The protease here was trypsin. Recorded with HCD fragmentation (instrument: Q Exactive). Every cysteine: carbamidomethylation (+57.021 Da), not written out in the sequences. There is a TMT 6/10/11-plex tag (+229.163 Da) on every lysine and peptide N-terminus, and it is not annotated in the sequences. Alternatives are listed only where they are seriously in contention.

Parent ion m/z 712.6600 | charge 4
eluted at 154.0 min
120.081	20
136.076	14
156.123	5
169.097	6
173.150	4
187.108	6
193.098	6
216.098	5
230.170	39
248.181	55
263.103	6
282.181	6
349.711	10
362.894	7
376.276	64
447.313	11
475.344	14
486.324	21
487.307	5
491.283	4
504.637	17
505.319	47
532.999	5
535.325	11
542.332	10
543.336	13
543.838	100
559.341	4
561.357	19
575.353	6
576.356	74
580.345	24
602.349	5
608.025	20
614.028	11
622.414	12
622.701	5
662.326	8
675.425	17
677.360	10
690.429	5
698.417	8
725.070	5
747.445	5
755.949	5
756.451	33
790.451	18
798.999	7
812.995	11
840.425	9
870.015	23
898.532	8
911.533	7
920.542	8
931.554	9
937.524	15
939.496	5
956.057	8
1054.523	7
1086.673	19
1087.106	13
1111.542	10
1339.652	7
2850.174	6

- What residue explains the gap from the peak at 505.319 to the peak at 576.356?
  The spacing of 71.037 matches alanine (A), whose residue mass is 71.037.

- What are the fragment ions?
  y1 (376.276) | y2 (505.319) | y3 (576.356) | y4 (675.425) | y5 (790.451) | y6 (937.524) | b4^2 (486.324) | b5 (1086.673) | b5^2 (543.838) | b5^3 (362.894) | b9^2 (756.451) | b9^3 (504.637) | b10^2 (812.995) | b10^3 (542.332) | b11^2 (870.015) | b11^3 (580.345) | b12^2 (920.542) | b12^3 (614.028) | b13^2 (956.057) | b15^2 (1087.106) | b15^3 (725.070) | y2-H2O (487.307) | b5-NH3^2 (535.325) | b8-H2O^2 (690.429) | b9-H2O^2 (747.445) | b12-H2O^2 (911.533) | int(TN) (216.098) | int(FD) (263.103) | imm. F (120.081) | tag ion (230.170)

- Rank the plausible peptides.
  {"LRKDDPLTNLNTAFDVAEK": "high, 99%"}

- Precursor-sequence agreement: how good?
  The calculated m/z is 712.6600, so the error is -0.1 ppm.

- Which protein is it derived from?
  Alpha-actinin-1 (ACTN1, P12814), residues 196 to 214.